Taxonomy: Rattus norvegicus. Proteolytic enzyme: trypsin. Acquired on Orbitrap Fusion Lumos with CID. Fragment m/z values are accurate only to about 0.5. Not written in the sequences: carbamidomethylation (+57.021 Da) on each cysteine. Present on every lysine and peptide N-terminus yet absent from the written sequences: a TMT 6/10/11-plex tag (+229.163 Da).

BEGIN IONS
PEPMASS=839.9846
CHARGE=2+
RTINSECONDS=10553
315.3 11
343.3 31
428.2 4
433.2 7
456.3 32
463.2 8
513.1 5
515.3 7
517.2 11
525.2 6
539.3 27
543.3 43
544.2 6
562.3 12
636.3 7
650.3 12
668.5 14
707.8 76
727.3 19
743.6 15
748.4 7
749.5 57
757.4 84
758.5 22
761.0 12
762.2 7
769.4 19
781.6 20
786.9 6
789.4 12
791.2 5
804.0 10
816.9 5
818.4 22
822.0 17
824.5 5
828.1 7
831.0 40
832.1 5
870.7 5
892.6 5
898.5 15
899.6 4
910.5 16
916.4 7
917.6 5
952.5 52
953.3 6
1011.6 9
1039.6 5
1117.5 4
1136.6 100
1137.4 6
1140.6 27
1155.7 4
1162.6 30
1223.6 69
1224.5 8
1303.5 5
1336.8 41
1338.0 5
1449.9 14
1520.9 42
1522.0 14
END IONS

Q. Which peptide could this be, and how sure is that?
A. ILSPEEIEKY
Estimated confidence: very strong

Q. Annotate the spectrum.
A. 1136.6 y7, 1223.6 y8, 749.5 b9++, 543.3 b3, 1336.8 y9, 831.0 parent-H2O++, 456.3 b2, 343.3 b1, 1140.6 b8, 539.3 y2, 781.6 y4, 769.4 b5, 910.5 y5, 898.5 b6, 668.5 y3, 315.3 a1, 1011.6 b7, 1224.5 y8 M+1, 515.3 a3, 544.2 b3 M+1, 525.2 b3-H2O, 1039.6 y6, 1338.0 y9 M+1, 892.6 y5-H2O, 899.6 b6 M+1

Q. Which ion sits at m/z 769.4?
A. The peak at m/z 769.4 is b5: the first 5 residues (ILSPE), charge 1+.

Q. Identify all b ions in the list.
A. b1, b2, b3, b5, b6, b7, b8 and b9.